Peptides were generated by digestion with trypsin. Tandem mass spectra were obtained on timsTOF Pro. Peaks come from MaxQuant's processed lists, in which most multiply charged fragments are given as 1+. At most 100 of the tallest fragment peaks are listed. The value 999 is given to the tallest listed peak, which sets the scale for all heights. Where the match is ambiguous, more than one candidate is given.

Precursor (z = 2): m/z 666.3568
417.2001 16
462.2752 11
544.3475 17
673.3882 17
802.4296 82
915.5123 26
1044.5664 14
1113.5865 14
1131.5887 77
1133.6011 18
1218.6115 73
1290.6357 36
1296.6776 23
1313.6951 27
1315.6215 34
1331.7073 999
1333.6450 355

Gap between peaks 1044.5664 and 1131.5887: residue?
Here the gap is 87.0223, a match for serine (S) with its residue mass of 87.0320.

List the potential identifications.
LSSEIEETKPAK (prob. 99%)

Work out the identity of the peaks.
417.2001 b4 | 544.3475 y5 | 673.3882 y6 | 802.4296 y7 | 915.5123 y8 | 1044.5664 y9 | 1113.5865 y10-H2O | 1131.5887 y10 | 1218.6115 y11 | 1331.7073 p

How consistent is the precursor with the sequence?
theoretical_mz=666.3563; error=+0.8 ppm.